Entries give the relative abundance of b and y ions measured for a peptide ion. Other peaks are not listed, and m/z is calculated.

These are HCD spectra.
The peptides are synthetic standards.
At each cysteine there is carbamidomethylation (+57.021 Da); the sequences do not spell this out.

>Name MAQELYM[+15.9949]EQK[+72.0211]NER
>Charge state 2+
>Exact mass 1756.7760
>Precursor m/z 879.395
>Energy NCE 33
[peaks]
175.119, 65 "y1"
203.085, 22 "b2"
304.162, 14 "y2"
331.143, 58 "b3"
418.204, 34 "y3"
460.186, 50 "b4"
573.270, 14 "b5"
593.264, 5 "y8++"
618.321, 41 "y4"
746.379, 50 "y5"
875.422, 80 "y6"
1022.457, 65 "y7"
1185.521, 100 "y8"
1298.604, 51 "y9"
1427.647, 38 "y10"

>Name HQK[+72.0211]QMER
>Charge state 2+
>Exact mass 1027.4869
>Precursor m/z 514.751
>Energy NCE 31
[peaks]
175.119, 46 "y1"
266.125, 44 "b2"
282.134, 1 "y4++"
297.653, 4 "b4++"
304.162, 8 "y2"
363.174, 1 "b5++"
382.192, 1 "y5++"
435.202, 9 "y3"
446.221, 8 "y6++"
466.241, 7 "b3"
563.261, 26 "y4"
594.299, 6 "b4"
725.340, 5 "b5"
763.377, 100 "y5"
854.383, 8 "b6"
891.435, 92 "y6"

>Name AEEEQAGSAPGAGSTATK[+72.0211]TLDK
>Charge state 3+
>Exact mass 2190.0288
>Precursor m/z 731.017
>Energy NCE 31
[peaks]
147.113, 40 "y1"
201.087, 66 "b2"
262.140, 43 "y2"
330.130, 36 "b3"
375.224, 30 "y3"
389.221, 29 "y6++"
424.740, 4 "y7++"
459.172, 12 "b4"
476.271, 37 "y4"
587.231, 18 "b5"
658.268, 25 "b6"
659.846, 100 "y13++"
676.388, 28 "y5"
695.365, 1 "y14++"
777.435, 48 "y6"
802.321, 19 "b8"
848.472, 53 "y7"
866.939, 8 "y18++"
873.358, 18 "b9"
949.520, 21 "y8"
970.411, 1 "b10"
1027.433, 5 "b11"
1036.552, 10 "y9"
1093.573, 29 "y10"
1098.470, 1 "b12"
1164.611, 7 "y11"
1221.632, 17 "y12"
1318.685, 32 "y13"
1343.571, 3 "b15"
1533.776, 2 "y16"

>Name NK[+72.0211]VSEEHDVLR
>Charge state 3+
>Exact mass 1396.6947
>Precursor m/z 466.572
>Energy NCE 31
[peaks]
175.119, 26 "y1"
251.653, 1 "y4++"
288.203, 10 "y2"
315.166, 48 "b2"
320.182, 21 "y5++"
380.180, 5 "b6++"
384.704, 11 "y6++"
387.271, 13 "y3"
414.235, 5 "b3"
448.709, 1 "b7++"
449.225, 28 "y7++"
492.741, 100 "y8++"
502.298, 30 "y4"
542.275, 53 "y9++"
612.299, 2 "b10++"
630.309, 2 "b5"
639.357, 27 "y5"
642.333, 11 "y10++"
768.400, 18 "y6"
897.442, 10 "y7"
984.474, 12 "y8"
1011.438, 1 "b8"
1083.543, 1 "y9"

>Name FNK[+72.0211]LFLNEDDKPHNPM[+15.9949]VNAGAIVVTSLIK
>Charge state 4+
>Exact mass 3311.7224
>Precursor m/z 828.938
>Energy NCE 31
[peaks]
147.113, 38 "y1"
187.144, 11 "y3++"
260.197, 18 "y2"
262.119, 29 "b2"
281.184, 1 "y5++"
373.281, 9 "y3"
380.252, 4 "y7++"
436.794, 4 "y8++"
460.313, 45 "y4"
462.235, 86 "b3"
500.824, 1 "y10++"
536.342, 1 "y11++"
561.361, 25 "y5"
575.319, 28 "b4"
595.625, 4 "b14+++"
660.429, 76 "y6"
710.010, 9 "b17+++"
722.387, 10 "b5"
748.025, 22 "b18+++"
759.497, 100 "y7"
764.942, 6 "y15++"
771.704, 16 "b19+++"
814.390, 1 "b21+++"
826.760, 1 "y23+++"
835.471, 6 "b6"
872.582, 26 "y8"
892.934, 25 "b14++"
943.619, 9 "y9"
1000.640, 37 "y10"
1003.067, 5 "y19++"
1014.978, 6 "b16++"
1060.580, 1 "y20++"
1071.677, 19 "y11"
1078.557, 1 "b8"
1121.533, 7 "b18++"
1182.615, 3 "y22++"
1185.563, 7 "b20++"
1185.720, 12 "y12"
1221.081, 35 "b21++"
1277.623, 10 "b22++"
1296.178, 5 "y24++"
1376.692, 6 "b24++"
1670.817, 7 "b13"
1784.860, 2 "b14"

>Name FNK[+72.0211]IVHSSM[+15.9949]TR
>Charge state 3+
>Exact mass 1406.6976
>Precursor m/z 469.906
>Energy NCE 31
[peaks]
175.119, 67 "y1"
212.105, 5 "y3++"
255.621, 1 "y4++"
262.119, 28 "b2"
367.666, 60 "y6++"
417.200, 35 "y7++"
423.202, 34 "y3"
462.235, 48 "b3"
473.742, 29 "y8++"
510.234, 39 "y4"
573.800, 100 "y9++"
575.319, 16 "b4"
597.266, 78 "y5"
617.300, 5 "b10++"
630.822, 57 "y10++"
674.387, 6 "b5"
734.325, 42 "y6"
833.393, 46 "y7"
946.477, 15 "y8"

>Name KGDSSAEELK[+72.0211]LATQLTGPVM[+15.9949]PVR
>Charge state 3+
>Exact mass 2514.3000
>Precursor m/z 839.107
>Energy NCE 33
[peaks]
175.119, 63 "y1"
301.151, 11 "b3"
357.702, 10 "y6++"
371.240, 38 "y3"
386.213, 10 "y7++"
518.276, 17 "y4"
546.252, 6 "b6"
559.272, 40 "b10++"
615.814, 21 "b11++"
617.344, 4 "y5"
651.333, 6 "b12++"
675.294, 11 "b7"
701.857, 12 "b13++"
714.397, 45 "y6"
771.418, 87 "y7"
804.337, 21 "b8"
822.428, 16 "b15++"
872.466, 100 "y8"
917.421, 65 "b9"
985.535, 44 "y17++"
985.550, 44 "y9"
1113.609, 14 "y10"
1117.537, 100 "b10"
1214.656, 15 "y11"
1230.621, 40 "b11"
1285.693, 11 "y12"
1301.658, 22 "b12"
1398.777, 4 "y13"
1402.706, 7 "b13"
1530.765, 5 "b14"

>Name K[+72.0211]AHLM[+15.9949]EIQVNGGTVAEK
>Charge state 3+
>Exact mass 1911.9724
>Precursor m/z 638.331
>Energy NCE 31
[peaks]
147.113, 72 "y1"
261.655, 2 "b4++"
276.155, 4 "y2"
331.179, 1 "y7++"
335.173, 15 "b5++"
347.193, 28 "y3"
399.694, 31 "b6++"
409.219, 18 "b3"
446.261, 10 "y4"
456.236, 19 "b7++"
520.266, 25 "b8++"
522.303, 24 "b4"
558.306, 10 "y11++"
569.800, 1 "b9++"
604.330, 15 "y6"
661.352, 18 "y7"
669.339, 24 "b5"
683.843, 2 "b12++"
734.367, 17 "b13++"
798.381, 100 "b6"
874.463, 2 "y9"
911.466, 70 "b7"
1002.521, 15 "y10"
1039.524, 21 "b8"
1138.593, 3 "b9"

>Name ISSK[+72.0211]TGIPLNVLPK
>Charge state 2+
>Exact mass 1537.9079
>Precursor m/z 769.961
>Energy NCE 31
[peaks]
147.113, 34 "y1"
244.166, 63 "y2"
288.155, 13 "b3"
357.250, 30 "y3"
488.271, 6 "b4"
542.306, 8 "b10++"
570.361, 6 "y5"
589.319, 1 "b5"
591.840, 1 "b11++"
646.341, 7 "b6"
696.909, 3 "b13++"
780.498, 100 "y7"
856.477, 2 "b8"
893.582, 3 "y8"
950.603, 51 "y9"
969.562, 1 "b9"
1051.651, 36 "y10"
1251.767, 2 "y11"
1425.831, 2 "y13"

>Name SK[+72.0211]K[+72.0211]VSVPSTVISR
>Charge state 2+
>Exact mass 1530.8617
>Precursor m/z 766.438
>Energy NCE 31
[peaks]
175.119, 12 "y1"
262.151, 10 "y2"
288.155, 37 "b2"
375.235, 6 "y3"
387.224, 6 "b6++"
473.272, 1 "y9++"
474.303, 2 "y4"
488.271, 70 "b3"
575.351, 1 "y5"
587.340, 16 "b4"
622.864, 2 "y11++"
674.372, 3 "b5"
759.436, 100 "y7"
773.440, 1 "b6"
858.504, 13 "y8"
945.536, 75 "y9"
1044.605, 48 "y10"
1157.641, 2 "b10"
1244.721, 31 "y11"

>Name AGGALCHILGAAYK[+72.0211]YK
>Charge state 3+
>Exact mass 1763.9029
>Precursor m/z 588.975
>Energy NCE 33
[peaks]
129.066, 39 "b2"
147.113, 16 "y1"
186.087, 42 "b3"
257.124, 14 "b4"
310.176, 31 "y2"
337.181, 2 "y4++"
372.700, 3 "y5++"
493.271, 2 "y8++"
510.292, 37 "y3"
618.343, 18 "y10++"
673.356, 38 "y4"
744.393, 29 "y5"
780.382, 4 "b8"
809.906, 6 "b15++"
815.430, 19 "y6"
818.929, 6 "y14++"
847.440, 25 "y15++"
872.451, 100 "y7"
893.466, 3 "b9"
950.488, 7 "b10"
985.535, 87 "y8"
1021.525, 4 "b11"
1098.619, 34 "y9"
1235.678, 16 "y10"

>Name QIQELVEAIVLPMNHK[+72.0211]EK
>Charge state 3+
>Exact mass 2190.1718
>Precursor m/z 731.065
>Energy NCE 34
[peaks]
147.113, 9 "y1"
242.150, 9 "b2"
276.155, 1 "y2"
370.208, 2 "b3"
476.271, 7 "y3"
478.237, 25 "y7++"
499.251, 3 "b4"
534.779, 6 "y8++"
612.335, 5 "b5"
613.330, 8 "y4"
711.404, 4 "b6"
727.373, 9 "y5"
790.429, 1 "y13++"
840.446, 6 "b7"
858.414, 8 "y6"
911.483, 13 "b8"
911.493, 13 "y15++"
955.467, 100 "y7"
1024.567, 3 "b9"
1068.551, 30 "y8"
1167.619, 22 "y9"
1280.703, 6 "y10"
1351.740, 3 "y11"
1480.783, 5 "y12"

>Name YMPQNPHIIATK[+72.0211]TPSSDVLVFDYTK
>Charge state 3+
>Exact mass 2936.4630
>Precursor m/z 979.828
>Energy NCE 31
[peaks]
147.113, 21 "y1"
248.160, 18 "y2"
295.111, 15 "b2"
337.163, 2 "y5++"
411.224, 28 "y3"
443.239, 10 "y7++"
526.251, 28 "y4"
673.319, 80 "y5"
685.846, 41 "y12++"
736.369, 26 "y13++"
772.388, 55 "y6"
784.401, 21 "b13++"
868.377, 7 "b7"
885.472, 10 "y7"
981.461, 17 "b8"
984.540, 4 "y8"
1094.545, 10 "b9"
1152.610, 11 "y20++"
1186.599, 24 "y10"
1209.631, 5 "y21++"
1273.631, 3 "y11"
1370.684, 100 "y12"
1466.746, 4 "b12"
1471.731, 5 "y13"
1567.794, 3 "b13"
1664.846, 5 "b14"
1671.848, 7 "y14"

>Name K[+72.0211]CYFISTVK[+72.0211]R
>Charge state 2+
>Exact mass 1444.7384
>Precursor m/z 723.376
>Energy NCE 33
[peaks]
175.119, 22 "y1"
375.235, 6 "y2"
474.303, 5 "y3"
575.351, 13 "y4"
662.383, 65 "y5"
775.467, 53 "y6"
922.536, 63 "y7"
1085.599, 100 "y8"